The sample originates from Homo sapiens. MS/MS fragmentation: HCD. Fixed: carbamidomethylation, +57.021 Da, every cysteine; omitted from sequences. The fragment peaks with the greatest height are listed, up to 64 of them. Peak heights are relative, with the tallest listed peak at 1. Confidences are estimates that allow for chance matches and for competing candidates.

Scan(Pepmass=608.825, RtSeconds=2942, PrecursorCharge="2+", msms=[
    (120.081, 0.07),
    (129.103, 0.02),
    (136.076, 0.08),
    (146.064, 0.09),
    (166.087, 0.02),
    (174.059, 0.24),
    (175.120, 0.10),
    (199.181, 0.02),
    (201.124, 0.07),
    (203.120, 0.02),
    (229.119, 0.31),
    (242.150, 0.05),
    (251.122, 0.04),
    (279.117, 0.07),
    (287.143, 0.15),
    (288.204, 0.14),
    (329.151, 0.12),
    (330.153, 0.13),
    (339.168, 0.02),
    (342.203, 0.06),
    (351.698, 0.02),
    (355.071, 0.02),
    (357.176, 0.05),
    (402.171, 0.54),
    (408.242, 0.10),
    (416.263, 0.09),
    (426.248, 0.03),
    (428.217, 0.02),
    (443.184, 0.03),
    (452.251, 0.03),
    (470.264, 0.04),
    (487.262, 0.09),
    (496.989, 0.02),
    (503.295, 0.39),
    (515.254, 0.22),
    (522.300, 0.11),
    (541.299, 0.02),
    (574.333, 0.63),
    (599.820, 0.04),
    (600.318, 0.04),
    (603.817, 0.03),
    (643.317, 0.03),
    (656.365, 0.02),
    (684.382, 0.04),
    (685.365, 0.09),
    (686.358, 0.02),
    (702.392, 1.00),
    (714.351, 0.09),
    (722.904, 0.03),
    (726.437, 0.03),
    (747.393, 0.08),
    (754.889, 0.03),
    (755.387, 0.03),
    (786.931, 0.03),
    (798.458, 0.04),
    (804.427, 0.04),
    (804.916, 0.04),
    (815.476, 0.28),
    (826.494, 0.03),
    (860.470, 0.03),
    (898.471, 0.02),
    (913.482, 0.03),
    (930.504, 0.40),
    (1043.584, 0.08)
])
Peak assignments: y1 = 175.120, y2 = 288.204, y3 = 416.263, y4 = 503.295, y5 = 574.333, y6 = 702.392, y6^2+ = 351.698, y7 = 815.476, y7^2+ = 408.242, y8 = 930.504, y9 = 1043.584, y9^2+ = 522.300, b1 = 174.059, b2 = 287.143, b3 = 402.171, b4 = 515.254, b5 = 643.317, b6 = 714.351, y6-H2O = 684.382, y6-NH3 = 685.365, y8-NH3 = 913.482, a1 = 146.064, a4 = 487.262, a6 = 686.358, precursor-H2O^2+ = 599.820, internal LD-CO = 201.124, internal LD = 229.119, internal IQ = 242.150, internal LDI = 342.203, internal DIQ = 357.176, internal DIQA = 428.217, internal LDIQ = 470.264, precursor-H2O^2+ isotope = 600.318
Candidate: [+42.0106]-MLDIQASQLR
Est. probability: 99%
PTMs: acetylation on the N-terminus
From protein: Abl interactor 2 (ABI2, Q9NYB9)
Location: 75-84
Taxon: Homo sapiens
Observed mass: 1215.635 Da
Order not fixed by the main ion series: none